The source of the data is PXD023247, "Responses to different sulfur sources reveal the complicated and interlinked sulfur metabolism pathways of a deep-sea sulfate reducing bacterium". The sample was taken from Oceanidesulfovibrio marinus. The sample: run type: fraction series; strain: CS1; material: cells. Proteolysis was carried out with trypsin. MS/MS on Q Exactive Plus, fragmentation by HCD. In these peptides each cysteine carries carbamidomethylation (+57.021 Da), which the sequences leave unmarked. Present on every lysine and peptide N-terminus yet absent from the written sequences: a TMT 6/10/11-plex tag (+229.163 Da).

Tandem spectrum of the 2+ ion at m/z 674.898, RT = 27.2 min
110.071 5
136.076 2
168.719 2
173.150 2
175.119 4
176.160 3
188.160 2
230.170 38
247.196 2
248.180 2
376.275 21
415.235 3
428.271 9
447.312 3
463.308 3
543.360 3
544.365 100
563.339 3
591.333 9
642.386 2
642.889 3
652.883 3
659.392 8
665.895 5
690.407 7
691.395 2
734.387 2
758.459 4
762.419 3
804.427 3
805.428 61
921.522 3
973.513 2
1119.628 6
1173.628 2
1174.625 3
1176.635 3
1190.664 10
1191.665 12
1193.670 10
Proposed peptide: PTYVDPAK 99%
Molecular formula: C57[13C]8H103N11[15N]2O17 | Intensity explained: 75% | Bonds covered: 6 of 7 | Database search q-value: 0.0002 | Species: Oceanidesulfovibrio marinus | Neutral mass: 1347.781 Da | Order not fixed by the main ion series: P1-T2
Fragment annotation: {"376.275": "y1", "447.312": "y2", "544.365": "y3", "659.392": "y4", "758.459": "y5", "921.522": "y6", "428.271": "b2", "591.333": "b3", "690.407": "b4", "805.428": "b5", "973.513": "b7", "563.339": "a3", "665.895": "precursor-H2O++", "136.076": "Y immonium", "230.170": "intact tag"}